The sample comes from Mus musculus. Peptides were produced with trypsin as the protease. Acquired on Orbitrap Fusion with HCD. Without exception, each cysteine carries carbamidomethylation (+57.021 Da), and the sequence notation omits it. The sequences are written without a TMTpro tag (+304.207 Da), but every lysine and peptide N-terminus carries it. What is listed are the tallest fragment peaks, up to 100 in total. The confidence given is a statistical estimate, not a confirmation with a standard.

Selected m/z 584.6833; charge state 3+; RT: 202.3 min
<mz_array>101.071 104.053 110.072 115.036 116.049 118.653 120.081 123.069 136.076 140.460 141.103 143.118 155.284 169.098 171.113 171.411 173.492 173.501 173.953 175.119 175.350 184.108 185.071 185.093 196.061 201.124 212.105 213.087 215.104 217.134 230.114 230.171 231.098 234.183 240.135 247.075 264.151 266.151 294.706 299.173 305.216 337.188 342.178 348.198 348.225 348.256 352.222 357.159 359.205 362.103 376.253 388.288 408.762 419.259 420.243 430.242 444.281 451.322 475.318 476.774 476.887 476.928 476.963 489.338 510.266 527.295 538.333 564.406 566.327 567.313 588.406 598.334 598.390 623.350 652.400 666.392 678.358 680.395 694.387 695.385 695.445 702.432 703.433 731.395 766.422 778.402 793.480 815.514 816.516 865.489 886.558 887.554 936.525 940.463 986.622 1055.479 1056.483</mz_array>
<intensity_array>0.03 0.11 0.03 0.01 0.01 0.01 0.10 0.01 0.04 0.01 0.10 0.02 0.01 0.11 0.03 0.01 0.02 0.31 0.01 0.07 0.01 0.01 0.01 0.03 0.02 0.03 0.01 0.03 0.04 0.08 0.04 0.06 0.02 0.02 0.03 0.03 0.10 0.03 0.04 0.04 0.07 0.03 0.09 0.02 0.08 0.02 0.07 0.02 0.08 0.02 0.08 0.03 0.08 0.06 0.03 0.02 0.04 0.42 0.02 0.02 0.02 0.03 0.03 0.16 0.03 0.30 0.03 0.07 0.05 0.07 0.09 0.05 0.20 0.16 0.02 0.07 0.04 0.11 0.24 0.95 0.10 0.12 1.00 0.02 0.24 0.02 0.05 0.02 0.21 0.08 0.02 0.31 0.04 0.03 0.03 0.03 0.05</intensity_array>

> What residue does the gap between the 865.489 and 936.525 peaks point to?
A gap of 71.036 fits alanine (A), residue mass 71.037.

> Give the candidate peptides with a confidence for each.
ALVDLAVAPAPAPSR
How sure: secure, 99%

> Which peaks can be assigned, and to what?
b4 at 703.43, y7 at 695.39, b6 at 887.55, y5 at 527.30, y8 at 766.42, b5 at 816.52, y13-18^2 at 623.35, b2 at 489.34, internal-AP at 169.10, y5^2 at 264.15, internal-AP-28 at 141.10, b3 at 588.41, y3-17 at 342.18, y3 at 359.21, y9 at 865.49, b1 at 376.25, y1 at 175.12, tag ion at 305.22, y6 at 598.33, internal-VD at 215.10, y7-17 at 678.36, y10 at 936.53, y5-17 at 510.27, internal-PS at 185.09, internal-AV at 171.11, internal-APAP at 337.19, b7 at 986.62, internal-PAP at 266.15, internal-APA at 240.14, y4 at 430.24, y7^2 at 348.20, internal-AV-28 at 143.12, a1 at 348.26